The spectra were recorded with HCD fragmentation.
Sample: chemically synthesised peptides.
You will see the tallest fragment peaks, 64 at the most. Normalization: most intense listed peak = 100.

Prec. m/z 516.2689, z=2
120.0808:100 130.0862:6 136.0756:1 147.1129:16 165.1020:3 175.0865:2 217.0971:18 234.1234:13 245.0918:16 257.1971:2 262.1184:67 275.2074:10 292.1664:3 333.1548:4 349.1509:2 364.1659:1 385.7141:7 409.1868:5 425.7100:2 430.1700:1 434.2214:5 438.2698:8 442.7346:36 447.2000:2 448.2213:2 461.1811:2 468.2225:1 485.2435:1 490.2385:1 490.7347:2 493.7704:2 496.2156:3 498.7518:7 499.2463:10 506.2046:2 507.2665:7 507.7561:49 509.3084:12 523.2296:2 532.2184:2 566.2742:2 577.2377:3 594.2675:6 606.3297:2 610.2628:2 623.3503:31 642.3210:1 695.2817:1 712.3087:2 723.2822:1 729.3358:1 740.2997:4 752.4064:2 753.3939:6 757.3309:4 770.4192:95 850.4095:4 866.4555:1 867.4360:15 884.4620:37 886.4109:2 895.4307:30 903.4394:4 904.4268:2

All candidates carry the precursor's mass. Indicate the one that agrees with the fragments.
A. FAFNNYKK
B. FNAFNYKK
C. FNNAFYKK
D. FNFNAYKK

FNFNAYKK, labeled D.

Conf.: 99%
Labelled peaks: 120.0808 immonium F, 770.4192 y6, 262.1184 b2, 507.7561 p-NH3++, 884.4620 y7, 442.7346 y7++, 623.3503 y5, 147.1129 y1, 245.0918 b2-NH3, 867.4360 y7-NH3, 234.1234 a2, 509.3084 y4, 275.2074 y2, 438.2698 y3, 507.2665 p-H2O++, 385.7141 y6++, 130.0862 y1-NH3, 753.3939 y6-NH3, 594.2675 b5, 409.1868 b3, 434.2214 y7-NH3++, 757.3309 b6, 333.1548 internal-FNA, 740.2997 b6-NH3, 292.1664 internal-YK, 496.2156 internal-FNAY, 577.2377 b5-NH3, 606.3297 y5-NH3, 523.2296 b4, 447.2000 internal-NFNA, 349.1509 internal-NAY, 257.1971 y2-H2O, 506.2046 b4-NH3, 566.2742 a5, 136.0756 immonium Y, 729.3358 a6